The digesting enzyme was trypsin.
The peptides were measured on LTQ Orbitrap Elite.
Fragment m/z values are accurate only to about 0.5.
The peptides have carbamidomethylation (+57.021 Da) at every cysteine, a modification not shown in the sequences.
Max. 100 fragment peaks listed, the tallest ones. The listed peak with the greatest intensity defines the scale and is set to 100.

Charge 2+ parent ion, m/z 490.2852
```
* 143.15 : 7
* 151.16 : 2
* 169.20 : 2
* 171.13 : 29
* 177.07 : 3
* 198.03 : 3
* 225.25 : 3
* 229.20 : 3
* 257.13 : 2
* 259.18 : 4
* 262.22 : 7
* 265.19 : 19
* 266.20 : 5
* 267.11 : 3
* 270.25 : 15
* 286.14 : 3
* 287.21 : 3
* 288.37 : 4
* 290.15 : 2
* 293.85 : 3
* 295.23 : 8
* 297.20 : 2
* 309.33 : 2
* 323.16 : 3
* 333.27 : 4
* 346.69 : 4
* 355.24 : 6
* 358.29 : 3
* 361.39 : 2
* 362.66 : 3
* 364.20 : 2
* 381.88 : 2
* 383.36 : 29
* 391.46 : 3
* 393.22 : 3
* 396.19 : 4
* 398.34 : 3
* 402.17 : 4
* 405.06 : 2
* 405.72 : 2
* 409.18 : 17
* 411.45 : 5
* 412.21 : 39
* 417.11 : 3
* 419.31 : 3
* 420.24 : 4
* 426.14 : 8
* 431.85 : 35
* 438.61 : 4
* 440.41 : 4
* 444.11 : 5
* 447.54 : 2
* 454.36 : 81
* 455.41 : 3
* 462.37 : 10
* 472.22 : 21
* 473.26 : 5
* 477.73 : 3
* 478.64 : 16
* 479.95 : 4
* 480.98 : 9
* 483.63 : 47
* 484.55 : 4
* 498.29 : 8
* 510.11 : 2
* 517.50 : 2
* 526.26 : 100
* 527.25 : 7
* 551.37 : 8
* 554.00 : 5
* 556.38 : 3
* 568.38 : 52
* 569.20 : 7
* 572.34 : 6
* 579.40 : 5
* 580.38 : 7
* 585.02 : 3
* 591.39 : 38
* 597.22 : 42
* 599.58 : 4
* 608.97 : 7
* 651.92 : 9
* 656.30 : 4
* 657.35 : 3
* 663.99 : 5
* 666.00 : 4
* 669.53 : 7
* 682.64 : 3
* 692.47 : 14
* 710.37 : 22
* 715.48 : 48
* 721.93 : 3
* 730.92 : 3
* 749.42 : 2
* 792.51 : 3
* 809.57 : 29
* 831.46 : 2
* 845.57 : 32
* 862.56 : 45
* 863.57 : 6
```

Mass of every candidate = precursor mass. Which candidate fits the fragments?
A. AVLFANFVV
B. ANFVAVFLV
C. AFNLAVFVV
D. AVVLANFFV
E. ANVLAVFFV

The peptide is AVVLANFFV (D). Matches among the b and y ions: 5 for A, 5 for B, 4 for C, 13 for D and 6 for E.

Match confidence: very high, 99%
Marked peaks:
143.15	a2+
171.13	b2+
265.19	y2+
270.25	b3+
383.36	b4+
412.21	y3+
454.36	b5+
455.41	b5+ isotope
526.26	y4+
527.25	y4+ isotope
551.37	b6-NH3+
568.38	b6+
569.20	b6+ isotope
597.22	y5+
710.37	y6+
715.48	b7+
792.51	y7-NH3+
809.57	y7+
862.56	b8+
863.57	b8+ isotope